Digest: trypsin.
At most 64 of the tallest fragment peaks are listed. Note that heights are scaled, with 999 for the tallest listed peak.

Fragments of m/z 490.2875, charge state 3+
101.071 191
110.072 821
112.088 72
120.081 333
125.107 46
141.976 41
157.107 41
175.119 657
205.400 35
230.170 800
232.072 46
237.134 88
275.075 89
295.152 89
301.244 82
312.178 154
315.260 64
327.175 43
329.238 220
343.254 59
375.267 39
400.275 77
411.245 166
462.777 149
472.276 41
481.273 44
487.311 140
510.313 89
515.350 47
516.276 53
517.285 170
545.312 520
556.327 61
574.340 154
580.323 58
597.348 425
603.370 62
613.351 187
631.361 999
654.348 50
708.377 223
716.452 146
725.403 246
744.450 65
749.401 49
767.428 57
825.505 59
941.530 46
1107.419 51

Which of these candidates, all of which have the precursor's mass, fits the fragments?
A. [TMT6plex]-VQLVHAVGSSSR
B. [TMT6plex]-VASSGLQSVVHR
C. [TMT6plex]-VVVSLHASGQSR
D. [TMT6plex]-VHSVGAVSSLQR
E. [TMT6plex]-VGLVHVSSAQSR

B: [TMT6plex]-VASSGLQSVVHR. Matched b and y ions stand at 2 for A, 12 for B, 2 for C, 2 for D and 2 for E.

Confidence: 99%
Peak identities: 631.361 b5, 110.072 H immonium, 230.170 tag ion, 175.119 y1, 597.348 y5, 725.403 y6, 708.377 y6-NH3, 329.238 b1, 101.071 Q immonium, 613.351 b5-H2O, 411.245 y3, 312.178 y2, 574.340 b4, 716.452 a6, 487.311 b3, 295.152 y2-NH3, 510.313 y4, 237.134 VH internal, 301.244 a1, 400.275 b2, 112.088 R-NH3 immonium, 744.450 b6, 603.370 a5, 556.327 b4-H2O, 580.323 y5-NH3, 941.530 b8-H2O, 157.107 y1-H2O